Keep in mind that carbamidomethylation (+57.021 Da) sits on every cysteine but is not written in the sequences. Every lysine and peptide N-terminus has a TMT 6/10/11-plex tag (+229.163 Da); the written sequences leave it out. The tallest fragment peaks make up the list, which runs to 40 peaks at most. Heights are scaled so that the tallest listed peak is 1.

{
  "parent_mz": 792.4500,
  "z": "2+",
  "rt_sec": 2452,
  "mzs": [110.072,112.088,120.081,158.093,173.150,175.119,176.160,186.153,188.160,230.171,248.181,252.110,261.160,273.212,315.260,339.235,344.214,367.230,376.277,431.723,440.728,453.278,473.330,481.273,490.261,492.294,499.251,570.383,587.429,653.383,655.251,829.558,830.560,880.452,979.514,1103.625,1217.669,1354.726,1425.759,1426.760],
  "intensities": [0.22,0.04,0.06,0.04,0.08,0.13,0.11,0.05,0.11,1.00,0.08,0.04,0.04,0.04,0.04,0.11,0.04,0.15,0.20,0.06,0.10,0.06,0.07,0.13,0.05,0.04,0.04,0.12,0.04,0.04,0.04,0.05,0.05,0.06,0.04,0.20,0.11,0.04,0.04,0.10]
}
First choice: HNPTSNVLFLGR
Probability: 99%
Other candidates: none in contention
Calculated mass: 1582.8783 Da; Precursor error: +4.5 ppm; Share of listed intensity explained: 66%; Bonds covered: 6 of 11; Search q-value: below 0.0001; Protein: Leukocyte elastase inhibitor A (Serpinb1a, Q9D154); Location: 364-375; Species: Mus musculus; Order not fixed by the main ion series: P3-N6, F9-G11
Matched peaks:
110.07,immonium H
112.09,immonium R-NH3
120.08,immonium F
158.09,y(1)-NH3
175.12,y(1)
230.17,tag ion
339.24,a(1)
344.21,y(6)-NH3 2+
367.23,b(1)
431.72,b(6)-H2O 2+
440.73,b(6) 2+
453.28,a(2)
481.27,b(2)
490.26,b(7) 2+
492.29,y(4)
499.25,int. PTSNV
880.45,b(6)
979.51,b(7)
1103.63,y(10)
1217.67,y(11)

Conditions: The analysed material came from Mus musculus. Proteins were subjected to digestion with trypsin. Instrument used: Q Exactive HF.